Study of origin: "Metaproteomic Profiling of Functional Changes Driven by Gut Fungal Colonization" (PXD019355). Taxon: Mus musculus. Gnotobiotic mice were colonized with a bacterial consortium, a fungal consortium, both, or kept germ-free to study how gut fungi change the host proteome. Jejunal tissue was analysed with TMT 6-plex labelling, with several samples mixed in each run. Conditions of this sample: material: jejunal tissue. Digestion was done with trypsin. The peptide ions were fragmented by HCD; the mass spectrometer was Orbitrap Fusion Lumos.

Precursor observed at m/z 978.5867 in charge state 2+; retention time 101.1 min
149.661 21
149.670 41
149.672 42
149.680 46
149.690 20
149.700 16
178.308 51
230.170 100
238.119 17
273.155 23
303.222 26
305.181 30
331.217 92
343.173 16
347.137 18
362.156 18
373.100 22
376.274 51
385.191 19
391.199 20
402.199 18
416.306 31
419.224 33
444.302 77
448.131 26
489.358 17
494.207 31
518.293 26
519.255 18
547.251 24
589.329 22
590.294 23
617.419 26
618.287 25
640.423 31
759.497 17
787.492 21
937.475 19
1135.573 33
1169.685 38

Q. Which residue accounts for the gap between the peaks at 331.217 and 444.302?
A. The observed gap, 113.085, agrees with the residue mass of leucine or isoleucine (L/I), 113.084.

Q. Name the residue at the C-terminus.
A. K (lysine).

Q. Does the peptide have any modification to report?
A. Yes; a TMT 6/10/11-plex tag on the N-terminus and a TMT 6/10/11-plex tag on K14.

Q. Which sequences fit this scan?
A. [TMT6plex]-TLPVFPGGNQVQIK[TMT6plex] 99%

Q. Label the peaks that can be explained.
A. 230.170 (intact tag), 303.222 (a1), 331.217 (b1), 376.274 (y1), 416.306 (a2), 444.302 (b2), 489.358 (y2), 617.419 (y3), 640.423 (b4), 759.497 (a5), 787.492 (b5), 1169.685 (y9)

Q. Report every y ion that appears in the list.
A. y1, y2, y3 and y9.

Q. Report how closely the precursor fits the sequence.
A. From the calculated m/z, 978.5878, an error of -1.1 ppm follows.

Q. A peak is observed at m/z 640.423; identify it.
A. m/z: 640.423 | Ion: b4 | Description: the first 4 residues (TLPV), charge 1+